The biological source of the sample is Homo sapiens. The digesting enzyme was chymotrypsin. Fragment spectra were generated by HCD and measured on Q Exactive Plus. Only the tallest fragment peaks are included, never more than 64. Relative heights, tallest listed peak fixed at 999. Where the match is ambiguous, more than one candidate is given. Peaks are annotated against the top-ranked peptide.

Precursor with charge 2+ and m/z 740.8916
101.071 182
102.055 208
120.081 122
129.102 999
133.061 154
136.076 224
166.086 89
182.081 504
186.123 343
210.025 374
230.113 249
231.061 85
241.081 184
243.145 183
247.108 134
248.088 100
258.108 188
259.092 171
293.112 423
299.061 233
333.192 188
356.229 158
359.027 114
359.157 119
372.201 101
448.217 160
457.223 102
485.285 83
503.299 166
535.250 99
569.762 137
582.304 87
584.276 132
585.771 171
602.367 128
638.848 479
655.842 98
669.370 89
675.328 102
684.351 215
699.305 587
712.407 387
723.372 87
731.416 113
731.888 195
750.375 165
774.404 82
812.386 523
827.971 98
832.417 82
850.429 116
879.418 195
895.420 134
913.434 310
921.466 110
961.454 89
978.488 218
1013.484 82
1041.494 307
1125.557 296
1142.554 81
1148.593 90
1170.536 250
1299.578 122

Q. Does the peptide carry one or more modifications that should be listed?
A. None to report.

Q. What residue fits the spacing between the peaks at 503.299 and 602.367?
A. For a gap of 99.068, the match is valine (V), with residue mass 99.068.

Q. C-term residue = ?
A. That is tryptophan (W).

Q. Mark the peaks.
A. immonium E (102.055), immonium F (120.081), int. GGK (243.145), y2 (333.192), b4 (356.229), y3 (448.217), b5-H2O (485.285), b5 (503.299), y4 (535.250), b6 (602.367), b12(2+) (638.848), y11(2+) (655.842), y12(2+) (684.351), precursor-H2O(2+) (731.888), y6 (750.375), y7 (879.418), y8-NH3 (961.454), y8 (978.488), y9 (1125.557), b11 (1148.593)

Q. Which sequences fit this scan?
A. IGGKFVESKSDKW
Reliability: 0.99
Probably co-isolated: TRNPDDITQEEY/2 at m/z 740.83, with y1 (182.081), b3 (372.201), b5 (584.276), b6 (699.305), b7 (812.386), b8 (913.434), b9 (1041.494), b10 (1170.536), b11 (1299.578)